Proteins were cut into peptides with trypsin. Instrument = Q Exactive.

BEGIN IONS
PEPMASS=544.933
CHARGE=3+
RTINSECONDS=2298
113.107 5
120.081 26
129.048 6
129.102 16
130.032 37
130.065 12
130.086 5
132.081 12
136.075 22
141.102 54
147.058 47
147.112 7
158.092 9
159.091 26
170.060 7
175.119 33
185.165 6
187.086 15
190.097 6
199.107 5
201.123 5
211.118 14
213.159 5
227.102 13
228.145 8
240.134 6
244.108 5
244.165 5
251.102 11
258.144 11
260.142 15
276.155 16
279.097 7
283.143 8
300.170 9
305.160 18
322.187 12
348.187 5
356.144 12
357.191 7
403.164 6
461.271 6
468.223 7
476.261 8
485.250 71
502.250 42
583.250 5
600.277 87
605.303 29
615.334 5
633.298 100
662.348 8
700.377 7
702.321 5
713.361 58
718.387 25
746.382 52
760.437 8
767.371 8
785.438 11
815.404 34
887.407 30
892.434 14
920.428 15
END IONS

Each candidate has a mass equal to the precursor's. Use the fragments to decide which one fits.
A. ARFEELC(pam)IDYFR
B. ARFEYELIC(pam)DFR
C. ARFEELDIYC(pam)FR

It is A, ARFEELC(pam)IDYFR. The b and y ions that match come to 10 for A, 3 for B and 6 for C.

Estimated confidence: 0.90
Labelled peaks: {"immonium F": 120.081, "immonium Y": 136.075, "y1-NH3": 158.092, "y1": 175.119, "b2-NH3": 211.118, "b2": 228.145, "internal DY-CO": 251.102, "internal DY": 279.097, "y2-NH3": 305.160, "y2": 322.187, "internal C(pam)ID": 403.164, "y3-NH3": 468.223, "y3": 485.250, "y4-NH3": 583.250, "y4": 600.277, "a5": 605.303, "b5": 633.298, "y5": 713.361, "a6": 718.387, "b6": 746.382, "y6": 887.407, "a7": 892.434, "b7": 920.428}